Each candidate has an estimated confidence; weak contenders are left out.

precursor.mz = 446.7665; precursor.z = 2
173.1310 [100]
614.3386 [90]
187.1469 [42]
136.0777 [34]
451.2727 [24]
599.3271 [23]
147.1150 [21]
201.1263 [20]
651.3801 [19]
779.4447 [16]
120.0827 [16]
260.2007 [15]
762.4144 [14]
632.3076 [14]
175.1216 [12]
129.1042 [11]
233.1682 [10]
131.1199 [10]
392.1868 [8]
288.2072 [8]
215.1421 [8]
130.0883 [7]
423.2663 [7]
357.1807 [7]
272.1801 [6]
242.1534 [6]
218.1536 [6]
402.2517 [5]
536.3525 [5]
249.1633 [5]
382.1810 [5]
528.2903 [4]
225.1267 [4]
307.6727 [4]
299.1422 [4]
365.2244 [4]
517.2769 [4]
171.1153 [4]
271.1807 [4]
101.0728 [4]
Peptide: IQDLYLK, secure
Modified residues: none
Monoisotopic mass: 891.5066 Da
Precursor error: +13.3 ppm
Backbone bonds with an ion: 6 of 6
Protein: Glutamine ABC transporter substrate-binding protein GlnH (BTBSAS_90038, A0A1D2L6T5)
Residues: 483-489
Measured neutral mass: 891.518 Da
Residues the ladder does not order: none
Interpreted peaks: [(147.1150, "y1"), (260.2007, "y2"), (423.2663, "y3"), (536.3525, "y4"), (651.3801, "y5"), (779.4447, "y6"), (242.1534, "b2"), (357.1807, "b3"), (129.1042, "y1-H2O"), (130.0883, "y1-NH3"), (762.4144, "y6-NH3"), (225.1267, "b2-NH3"), (392.1868, "internal DLY"), (101.0728, "Imm-Q"), (136.0777, "Imm-Y")]

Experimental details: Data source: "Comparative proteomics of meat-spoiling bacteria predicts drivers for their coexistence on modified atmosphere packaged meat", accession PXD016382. Conditions of this sample: material: bacterial cells; medium: meat simulation medium; time: exponential growth phase. Cleavage enzyme: trypsin. Instrument used: Q Exactive HF-X. Fragmentation used: HCD.